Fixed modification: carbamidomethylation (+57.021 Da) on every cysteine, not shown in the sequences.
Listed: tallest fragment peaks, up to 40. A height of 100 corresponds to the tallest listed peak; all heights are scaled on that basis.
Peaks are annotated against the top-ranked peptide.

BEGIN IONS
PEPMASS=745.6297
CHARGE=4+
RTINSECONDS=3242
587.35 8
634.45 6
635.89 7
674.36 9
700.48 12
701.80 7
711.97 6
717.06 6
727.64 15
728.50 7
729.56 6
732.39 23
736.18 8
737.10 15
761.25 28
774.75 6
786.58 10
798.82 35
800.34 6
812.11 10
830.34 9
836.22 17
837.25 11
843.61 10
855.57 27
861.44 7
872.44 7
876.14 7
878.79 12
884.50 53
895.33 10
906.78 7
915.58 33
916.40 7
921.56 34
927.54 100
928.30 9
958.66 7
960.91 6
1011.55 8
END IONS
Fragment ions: 927.54 -> y27+++ | 884.50 -> y26+++ | 798.82 -> y23+++ | 836.22 -> y24+++ | 700.48 -> b7 | 674.36 -> y20+++ | 587.35 -> b6 | 861.44 -> y9-H2O | 634.45 -> y6
Call: AEESGIIFIDEIDKIAKNGGASSSADVSR [very strong]
Molecular formula: C126H207N35O48
Calculated monoisotopic mass: 2978.4833 Da
Precursor mass error: +2.2 ppm
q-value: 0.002

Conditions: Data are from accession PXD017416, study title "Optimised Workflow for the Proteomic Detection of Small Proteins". The specimen is from Bacillus subtilis subsp. subtilis str. 168. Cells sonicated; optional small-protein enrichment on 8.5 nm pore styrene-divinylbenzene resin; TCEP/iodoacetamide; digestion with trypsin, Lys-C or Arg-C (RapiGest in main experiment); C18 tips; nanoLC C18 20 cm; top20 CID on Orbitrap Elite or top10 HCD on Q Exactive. Sample conditions: strain: 168 trp+; material: cells (intracellular proteins); extract: Arg-C digest; method: LTQ Orbitrap Elite, CID. Digestion was done with trypsin. Which fragmentation method? CID. Expect fragment mass errors of up to 0.5 m/z.